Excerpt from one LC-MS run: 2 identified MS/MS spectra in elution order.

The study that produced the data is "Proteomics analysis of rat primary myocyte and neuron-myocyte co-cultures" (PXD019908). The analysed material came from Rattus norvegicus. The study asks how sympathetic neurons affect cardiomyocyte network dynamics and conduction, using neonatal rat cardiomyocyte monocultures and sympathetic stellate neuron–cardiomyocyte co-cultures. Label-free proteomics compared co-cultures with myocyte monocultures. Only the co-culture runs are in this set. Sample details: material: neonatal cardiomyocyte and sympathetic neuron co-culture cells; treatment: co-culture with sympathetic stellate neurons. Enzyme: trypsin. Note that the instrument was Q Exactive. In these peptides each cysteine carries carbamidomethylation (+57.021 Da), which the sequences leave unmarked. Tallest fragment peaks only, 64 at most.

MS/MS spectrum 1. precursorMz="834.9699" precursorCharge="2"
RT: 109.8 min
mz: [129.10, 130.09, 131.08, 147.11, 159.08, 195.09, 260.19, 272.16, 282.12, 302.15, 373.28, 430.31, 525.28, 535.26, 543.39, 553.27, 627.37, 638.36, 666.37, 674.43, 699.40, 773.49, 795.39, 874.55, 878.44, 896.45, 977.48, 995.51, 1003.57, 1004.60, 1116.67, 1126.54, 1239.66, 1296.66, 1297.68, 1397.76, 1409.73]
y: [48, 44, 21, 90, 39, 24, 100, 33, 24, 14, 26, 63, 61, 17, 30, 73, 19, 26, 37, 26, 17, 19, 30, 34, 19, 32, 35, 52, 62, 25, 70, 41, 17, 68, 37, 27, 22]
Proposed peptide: SALSGHLETVMLGLLK (confident, 99%)
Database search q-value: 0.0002
Protein match: Annexin A2 (Anxa2, Q07936)
Position in protein: 89-104
Species: Rattus norvegicus
Precursor neutral mass: 1667.925 Da
Peak labels:
y1	147.11
y2	260.19
y3	373.28
y4	430.31
y5	543.39
y6	674.43
y7	773.49
y8	874.55
y9	1003.57
y10	1116.67
y11++	627.37
y13	1397.76
y13++	699.40
b2	159.08
b3	272.16
b6	553.27
b7	666.37
b8	795.39
b9	896.45
b10	995.51
b11	1126.54
b12	1239.66
b13	1296.66
b14	1409.73
y1-H2O	129.10
y1-NH3	130.09
b6-H2O	535.26
b9-H2O	878.44
a2	131.08
a6	525.28
a7	638.36
int GH	195.09
int SGH	282.12
int MLG	302.15

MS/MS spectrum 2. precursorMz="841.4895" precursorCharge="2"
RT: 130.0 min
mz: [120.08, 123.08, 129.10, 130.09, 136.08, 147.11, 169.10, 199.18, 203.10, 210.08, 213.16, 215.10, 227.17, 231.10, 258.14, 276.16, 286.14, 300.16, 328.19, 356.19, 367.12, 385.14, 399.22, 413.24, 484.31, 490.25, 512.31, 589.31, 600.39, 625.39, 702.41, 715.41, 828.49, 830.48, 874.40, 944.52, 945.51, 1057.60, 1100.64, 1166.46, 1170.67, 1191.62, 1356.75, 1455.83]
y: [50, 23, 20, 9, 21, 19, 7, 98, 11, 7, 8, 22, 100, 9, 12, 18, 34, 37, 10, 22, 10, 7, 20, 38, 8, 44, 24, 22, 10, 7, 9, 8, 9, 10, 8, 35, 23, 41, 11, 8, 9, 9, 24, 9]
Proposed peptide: LLVDAILNQLVDVEK (confident, 99%)
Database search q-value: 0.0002
Protein match: Ufm1-specific protease 2 (Ufsp2, Q5XIB4)
Position in protein: 160-174
Species: Rattus norvegicus
Precursor neutral mass: 1680.964 Da
Peak labels:
y1	147.11
y2	276.16
y4	490.25
y5	589.31
y6	702.41
y8	944.52
y9	1057.60
y10	1170.67
y12	1356.75
y13	1455.83
b2	227.17
b5	512.31
b6	625.39
y1-H2O	129.10
y1-NH3	130.09
y2-H2O	258.14
a2	199.18
a5	484.31
int LV	213.16
int VD	215.10
int VDA	286.14
int DAI	300.16
int LVD	328.19
int LVDA	399.22
int DAIL	413.24